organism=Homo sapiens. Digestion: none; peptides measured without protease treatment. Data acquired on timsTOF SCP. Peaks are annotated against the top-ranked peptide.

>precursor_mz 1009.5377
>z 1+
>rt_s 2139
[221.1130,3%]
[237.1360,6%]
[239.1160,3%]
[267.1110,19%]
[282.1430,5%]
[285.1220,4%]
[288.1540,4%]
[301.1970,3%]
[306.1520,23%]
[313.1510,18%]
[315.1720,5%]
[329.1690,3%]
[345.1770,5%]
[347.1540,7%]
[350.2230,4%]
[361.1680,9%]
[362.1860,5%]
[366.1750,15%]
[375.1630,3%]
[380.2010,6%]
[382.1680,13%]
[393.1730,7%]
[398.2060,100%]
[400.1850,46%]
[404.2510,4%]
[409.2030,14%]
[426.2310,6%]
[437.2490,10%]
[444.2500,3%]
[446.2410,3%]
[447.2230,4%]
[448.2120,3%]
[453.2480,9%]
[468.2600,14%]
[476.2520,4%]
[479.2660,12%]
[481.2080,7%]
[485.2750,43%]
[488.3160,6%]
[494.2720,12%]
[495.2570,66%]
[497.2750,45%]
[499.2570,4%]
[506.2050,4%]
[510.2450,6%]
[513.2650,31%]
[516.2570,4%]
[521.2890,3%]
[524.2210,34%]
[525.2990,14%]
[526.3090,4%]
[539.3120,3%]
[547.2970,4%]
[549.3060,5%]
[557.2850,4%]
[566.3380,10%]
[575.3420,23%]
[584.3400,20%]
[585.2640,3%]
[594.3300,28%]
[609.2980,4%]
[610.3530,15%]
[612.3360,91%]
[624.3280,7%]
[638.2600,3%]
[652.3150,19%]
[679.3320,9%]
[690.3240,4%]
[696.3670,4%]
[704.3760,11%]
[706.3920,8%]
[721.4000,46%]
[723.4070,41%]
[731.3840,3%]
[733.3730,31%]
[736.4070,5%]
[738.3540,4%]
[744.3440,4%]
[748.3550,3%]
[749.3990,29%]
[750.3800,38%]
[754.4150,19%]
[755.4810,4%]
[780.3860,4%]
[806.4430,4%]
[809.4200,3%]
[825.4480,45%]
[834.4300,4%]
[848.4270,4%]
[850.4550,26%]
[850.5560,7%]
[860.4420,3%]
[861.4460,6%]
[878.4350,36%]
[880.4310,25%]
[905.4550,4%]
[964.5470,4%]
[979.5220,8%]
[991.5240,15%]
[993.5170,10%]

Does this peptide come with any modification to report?
No modifications to list.

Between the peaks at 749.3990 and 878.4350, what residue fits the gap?
The match is glutamate (E): gap 129.0360, residue mass 129.0426.

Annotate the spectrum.
m/z 398.2060: y3 +HEL
m/z 497.2750: y4 +V
m/z 610.3530: y5 +I
m/z 754.4150: y7 +GS
m/z 825.4480: y8 +A
m/z 313.1510: b4
m/z 400.1850: b5 +S
m/z 513.2650: b6 +I
m/z 612.3360: b7 +V
m/z 749.3990: b8 +H
m/z 878.4350: b9 +E
m/z 479.2660: y4-H2O
m/z 736.4070: y7-H2O
m/z 382.1680: b5-H2O
m/z 495.2570: b6-H2O
m/z 594.3300: b7-H2O
m/z 731.3840: b8-H2O
m/z 860.4420: b9-H2O
m/z 485.2750: a6
m/z 584.3400: a7
m/z 721.4000: a8
m/z 850.4550: a9
m/z 991.5240: precursor-H2O
m/z 237.1360: int. VH
m/z 239.1160: int. HE-CO
m/z 267.1110: int. HE
m/z 350.2230: int. IVH
m/z 366.1750: int. VHE
m/z 426.2310: int. PAGSI
m/z 437.2490: int. SIVH
m/z 525.2990: int. PAGSIV
m/z 526.3090: int. PAGSIV isotope

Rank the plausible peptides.
SPAGSIVHEL (0.99)

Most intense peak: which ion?
Assignment for m/z 398.2060: y3, i.e. the last 3 residues (HEL), charge 1+.